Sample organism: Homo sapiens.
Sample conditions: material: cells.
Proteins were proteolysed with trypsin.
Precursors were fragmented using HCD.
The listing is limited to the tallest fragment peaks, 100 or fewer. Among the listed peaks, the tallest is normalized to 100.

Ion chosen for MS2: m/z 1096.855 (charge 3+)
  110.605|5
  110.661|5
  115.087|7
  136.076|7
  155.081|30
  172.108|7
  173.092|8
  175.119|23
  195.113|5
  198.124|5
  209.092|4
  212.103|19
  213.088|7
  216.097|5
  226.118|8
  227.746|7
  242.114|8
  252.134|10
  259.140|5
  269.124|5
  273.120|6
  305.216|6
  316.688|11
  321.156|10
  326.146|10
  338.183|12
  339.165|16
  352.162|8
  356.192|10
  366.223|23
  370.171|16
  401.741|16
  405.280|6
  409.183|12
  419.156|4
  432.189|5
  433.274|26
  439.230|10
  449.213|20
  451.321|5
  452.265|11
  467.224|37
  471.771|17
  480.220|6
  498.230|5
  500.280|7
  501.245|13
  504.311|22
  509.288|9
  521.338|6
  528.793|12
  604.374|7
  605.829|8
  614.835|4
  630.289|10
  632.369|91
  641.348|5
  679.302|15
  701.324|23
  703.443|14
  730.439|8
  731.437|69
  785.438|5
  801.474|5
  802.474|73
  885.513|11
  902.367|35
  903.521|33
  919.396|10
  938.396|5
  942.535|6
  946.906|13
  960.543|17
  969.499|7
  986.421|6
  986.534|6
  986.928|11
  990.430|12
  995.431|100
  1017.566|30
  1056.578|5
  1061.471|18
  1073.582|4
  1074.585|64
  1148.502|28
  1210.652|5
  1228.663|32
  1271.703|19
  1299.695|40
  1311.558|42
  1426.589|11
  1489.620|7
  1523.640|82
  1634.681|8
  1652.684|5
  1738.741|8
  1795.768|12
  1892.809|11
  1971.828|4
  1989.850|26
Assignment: (+304.21)-QAQVATGGGPGAPPGSQPDYSAAW(+31.99)AEYYR, fairly high
Modifications: a TMTpro tag on the N-terminus and dioxidation on W24
Elemental formula: C139[13C]7H211N37[15N]2O48
Theoretical neutral mass: 3287.5444 Da
Intensity explained: 80%
Bond coverage: 26 of 28
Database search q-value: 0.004
Measured neutral mass: 3287.543 Da
Residues the ladder does not order: P10-G11, S16-Q17
Assignments: 136.08 is imm Y | 155.08 is GP internal | 173.09 is AT internal | 175.12 is y1 | 195.11 is PP internal | 198.12 is QP-CO internal | 212.10 is GGP internal | 213.09 is PD internal | 216.10 is SQ internal | 226.12 is QP internal | 242.11 is PGS internal | 252.13 is PPG internal | 269.12 is GGGP internal | 273.12 is GSQ internal | 305.22 is whole tag | 321.16 is y2-NH3 | 338.18 is y2 | 339.17 is PPGS internal | 370.17 is PGSQ internal | 405.28 is a1 | 419.16 is W(+31.99)AE internal | 432.19 is AAW(+31.99)A internal | 433.27 is b1 | 467.22 is PPGSQ internal | 501.25 is y3 | 504.31 is b2 | 604.37 is a3 | 630.29 is y4 | 632.37 is b3 | 701.32 is y5 | 703.44 is a4 | 731.44 is b4 | 802.47 is b5 | 885.51 is b6-H2O | 902.37 is y6-NH3 | 903.52 is b6 | 919.40 is y6 | 938.40 is y16-NH3++ | 942.54 is b7-H2O | 946.91 is y16++ | 960.54 is b7 | 986.42 is y17-H2O++ | 986.93 is y17-NH3++ | 990.43 is y7 | 995.43 is y17++ | 1017.57 is b8 | 1056.58 is b9-H2O | 1061.47 is y8 | 1074.59 is b9 | 1148.50 is y9 | 1210.65 is b11-H2O | 1228.66 is b11 | 1271.70 is a12 | 1299.70 is b12 | 1311.56 is y10 | 1426.59 is y11 | 1523.64 is y12 | 1634.68 is y13-NH3 | 1738.74 is y14 | 1795.77 is y15 | 1892.81 is y16 | 1989.85 is y17